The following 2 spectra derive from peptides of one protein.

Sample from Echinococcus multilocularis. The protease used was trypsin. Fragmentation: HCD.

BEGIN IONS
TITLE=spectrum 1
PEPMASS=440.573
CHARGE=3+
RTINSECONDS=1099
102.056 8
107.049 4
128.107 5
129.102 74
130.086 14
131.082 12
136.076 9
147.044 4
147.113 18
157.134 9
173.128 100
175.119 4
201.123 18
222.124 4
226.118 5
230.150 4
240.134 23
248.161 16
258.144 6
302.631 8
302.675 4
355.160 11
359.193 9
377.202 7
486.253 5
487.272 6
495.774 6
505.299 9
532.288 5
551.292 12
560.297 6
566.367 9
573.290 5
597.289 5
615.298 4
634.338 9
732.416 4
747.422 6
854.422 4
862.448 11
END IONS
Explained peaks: y1+ (147.113); y2+ (248.161); y3+ (377.202); y4+ (505.299); y5+ (634.338); y6+ (747.422); y7+ (862.448); y8++ (495.774); y9++ (560.297); b2+ (201.123); b5+ (573.290); y1-H2O+ (129.102); y1-NH3+ (130.086); y2-H2O+ (230.150); y3-H2O+ (359.193); y9-H2O++ (551.292); a2+ (173.128); int EK-H2O (240.134); int EK (258.144); int LEKD (486.253); Imm-E (102.056)
Best match: SLEKDIEKETK
ID confidence: 99%

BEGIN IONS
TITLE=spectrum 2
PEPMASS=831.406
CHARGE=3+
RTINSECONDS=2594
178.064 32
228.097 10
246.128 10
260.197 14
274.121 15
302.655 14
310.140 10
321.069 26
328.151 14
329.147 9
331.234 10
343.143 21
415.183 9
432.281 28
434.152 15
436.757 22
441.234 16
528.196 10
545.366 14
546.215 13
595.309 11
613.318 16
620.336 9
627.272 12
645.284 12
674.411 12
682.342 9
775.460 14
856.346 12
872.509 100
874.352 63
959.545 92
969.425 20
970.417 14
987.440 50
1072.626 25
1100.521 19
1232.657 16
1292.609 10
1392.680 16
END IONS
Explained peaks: y2+ (260.197); y3+ (331.234); y4+ (432.281); y5+ (545.366); y6+ (674.411); y7+ (775.460); y8+ (872.509); y8++ (436.757); y9+ (959.545); y10+ (1072.626); y11+ (1232.657); y12+ (1392.680); b7+ (546.215); b8+ (645.284); b10+ (874.352); b11+ (987.440); b12+ (1100.521); b3-H2O+ (228.097); b8-H2O+ (627.272); b10-H2O+ (856.346); b11-H2O+ (969.425); b11-NH3+ (970.417); int IC(cam)-CO (246.128); int IC(cam) (274.121); int PTE-H2O (310.140); int C(cam)C(cam) (321.069); int PTE (328.151); int DVN (329.147); int SPTE (415.183); int IC(cam)C(cam) (434.152); int PTEI (441.234); int PTEITA (613.318)
Best match: TGSAGGDVNDIIC(cam)C(cam)LSPTEITALK
ID confidence: 99%

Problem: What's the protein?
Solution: Annexin (EmuJ_000041300, A0A087VX61).

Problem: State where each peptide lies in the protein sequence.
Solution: TGSAGGDVNDIICCLSPTEITALK (91-114), SLEKDIEKETK (132-142).

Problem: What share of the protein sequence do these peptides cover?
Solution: Coverage: 35 of 331 residues, 11%.